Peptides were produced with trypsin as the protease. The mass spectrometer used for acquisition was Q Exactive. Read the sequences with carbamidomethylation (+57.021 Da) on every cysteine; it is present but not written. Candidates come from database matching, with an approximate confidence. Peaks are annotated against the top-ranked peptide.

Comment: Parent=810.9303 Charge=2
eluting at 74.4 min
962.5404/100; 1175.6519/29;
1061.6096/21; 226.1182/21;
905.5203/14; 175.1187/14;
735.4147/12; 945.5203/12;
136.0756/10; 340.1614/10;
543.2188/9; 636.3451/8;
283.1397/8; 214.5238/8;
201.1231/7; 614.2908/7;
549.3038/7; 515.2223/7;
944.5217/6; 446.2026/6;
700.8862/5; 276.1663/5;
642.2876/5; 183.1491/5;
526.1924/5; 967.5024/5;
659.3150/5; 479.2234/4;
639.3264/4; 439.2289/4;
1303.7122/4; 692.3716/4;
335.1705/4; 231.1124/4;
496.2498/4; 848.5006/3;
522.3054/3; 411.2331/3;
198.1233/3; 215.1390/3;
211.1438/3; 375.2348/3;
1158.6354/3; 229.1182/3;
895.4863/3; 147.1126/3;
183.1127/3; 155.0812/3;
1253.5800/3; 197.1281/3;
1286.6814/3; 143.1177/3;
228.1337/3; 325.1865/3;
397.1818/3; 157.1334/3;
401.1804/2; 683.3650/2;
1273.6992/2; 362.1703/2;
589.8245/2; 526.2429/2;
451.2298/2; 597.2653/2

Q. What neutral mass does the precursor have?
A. Neutral mass: 1619.846 Da; formula: (m/z − 1.00728) × 2.

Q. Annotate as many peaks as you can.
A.
y1 +R	175.1187
y2 +T	276.1663
y3 +V	375.2348
y4 +F	522.3054
y5 +N	636.3451
y6 +V	735.4147
y7 +I	848.5006
y8 +G	905.5203
y9 +G	962.5404
y10 +V	1061.6096
y11 +N	1175.6519
y12 +Q	1303.7122
y13^2+ +P	700.8862
b4	446.2026
b6 +NV	659.3150
y9-H2O	944.5217
y9-NH3	945.5203
y11-NH3	1158.6354
y12-NH3	1286.6814
y13-NH3^2+	692.3716
b5-NH3	543.2188
b6-NH3	642.2876
b10-H2O	967.5024
int(GP)	155.0812
int(VT-H2O)	183.1127
int(PQ-CO)	198.1233
int(VT)	201.1231
int(PQ)	226.1182
int(GGI)	228.1337
int(GPQ)	283.1397
int(PQN)	340.1614
int(GPQN)	397.1818
int(PQNV)	439.2289
int(PQNVG)	496.2498
imm Y	136.0756

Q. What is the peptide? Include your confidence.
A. YGPQNVGGIVNFVTR
Estimated confidence: very high, 99%

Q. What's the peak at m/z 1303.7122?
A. At m/z 1303.7122 the ion is y12, which denotes the last 12 residues (QNVGGIVNFVTR), charge 1+.

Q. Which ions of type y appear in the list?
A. y1, y2, y3, y4, y5, y6, y7, y8, y9, y10, y11, y12 and y13.